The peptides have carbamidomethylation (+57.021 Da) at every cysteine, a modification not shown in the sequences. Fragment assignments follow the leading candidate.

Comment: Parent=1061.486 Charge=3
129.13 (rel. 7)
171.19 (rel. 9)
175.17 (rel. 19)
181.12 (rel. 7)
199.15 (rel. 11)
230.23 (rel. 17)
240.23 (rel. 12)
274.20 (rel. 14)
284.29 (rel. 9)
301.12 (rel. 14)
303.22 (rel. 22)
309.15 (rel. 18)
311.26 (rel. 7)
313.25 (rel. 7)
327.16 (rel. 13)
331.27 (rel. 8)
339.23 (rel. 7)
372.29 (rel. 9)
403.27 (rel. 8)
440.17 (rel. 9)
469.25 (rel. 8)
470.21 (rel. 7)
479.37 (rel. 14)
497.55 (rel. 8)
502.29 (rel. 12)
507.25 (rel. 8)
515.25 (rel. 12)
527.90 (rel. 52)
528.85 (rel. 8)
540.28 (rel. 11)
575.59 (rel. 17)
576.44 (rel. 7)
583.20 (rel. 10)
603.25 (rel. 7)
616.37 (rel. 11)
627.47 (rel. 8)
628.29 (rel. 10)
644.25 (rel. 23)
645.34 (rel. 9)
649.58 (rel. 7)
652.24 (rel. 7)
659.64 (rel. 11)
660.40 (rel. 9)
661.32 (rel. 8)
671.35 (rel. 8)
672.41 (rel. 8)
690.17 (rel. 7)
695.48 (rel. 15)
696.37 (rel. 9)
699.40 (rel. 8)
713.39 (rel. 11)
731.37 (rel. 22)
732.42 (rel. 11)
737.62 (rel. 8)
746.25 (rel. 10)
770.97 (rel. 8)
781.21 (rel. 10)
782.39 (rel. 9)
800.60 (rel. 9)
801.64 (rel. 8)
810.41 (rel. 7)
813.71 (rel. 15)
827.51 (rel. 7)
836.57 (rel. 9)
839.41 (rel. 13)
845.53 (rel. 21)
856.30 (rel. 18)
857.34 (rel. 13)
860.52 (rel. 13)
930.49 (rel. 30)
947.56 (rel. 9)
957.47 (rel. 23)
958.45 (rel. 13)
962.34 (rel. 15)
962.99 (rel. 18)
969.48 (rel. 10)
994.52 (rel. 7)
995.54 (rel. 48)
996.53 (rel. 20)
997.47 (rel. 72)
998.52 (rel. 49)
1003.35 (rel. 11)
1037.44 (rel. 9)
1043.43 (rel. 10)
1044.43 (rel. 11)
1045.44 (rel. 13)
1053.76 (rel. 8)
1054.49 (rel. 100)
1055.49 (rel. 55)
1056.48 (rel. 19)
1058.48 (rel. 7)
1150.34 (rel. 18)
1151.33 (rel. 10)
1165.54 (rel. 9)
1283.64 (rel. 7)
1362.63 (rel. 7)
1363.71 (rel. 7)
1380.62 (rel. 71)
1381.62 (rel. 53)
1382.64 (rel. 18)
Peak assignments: 175.17 y1, 274.20 y2, 403.27 y3, 603.25 y5, 731.37 y7, 860.52 y8, 957.47 y9, 479.37 y9++, 1054.49 y10, 527.90 y10++, 1283.64 y12, 1380.62 y13, 129.13 b2, 515.25 b5, 644.25 b6, 856.30 b8, 1003.35 b9, 502.29 b9++, 1150.34 b10, 695.48 b13++, 845.53 b16++, 1037.44 y10-NH3, 1165.54 y11-NH3, 1362.63 y13-H2O, 645.34 b6 M+1, 732.42 y7 M+1, 857.34 b8 M+1, 958.45 y9 M+1, 1055.49 y10 M+1, 1151.33 b10 M+1, 1381.62 y13 M+1
Proposed peptide: AGDRDEPDM[+15.9949]M[+15.9949]PAATQALPTQPPEGAAEEVR
Conf.: confident
Theoretical neutral mass: 3181.4292 Da | Explained intensity: 44% | Protein's organism: Escherichia coli | Neutral mass: 3181.436 Da

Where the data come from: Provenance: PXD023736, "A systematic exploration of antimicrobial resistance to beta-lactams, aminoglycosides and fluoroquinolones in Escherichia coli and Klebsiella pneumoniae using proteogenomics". The analysed material came from Escherichia coli. Sample details: material: cell pellet; medium: Mueller-Hinton II broth; time: overnight culture. Protease used: trypsin. Acquisition: HCD on Orbitrap Fusion Lumos. Low-resolution MS/MS; allow 0.5 m/z on fragment masses.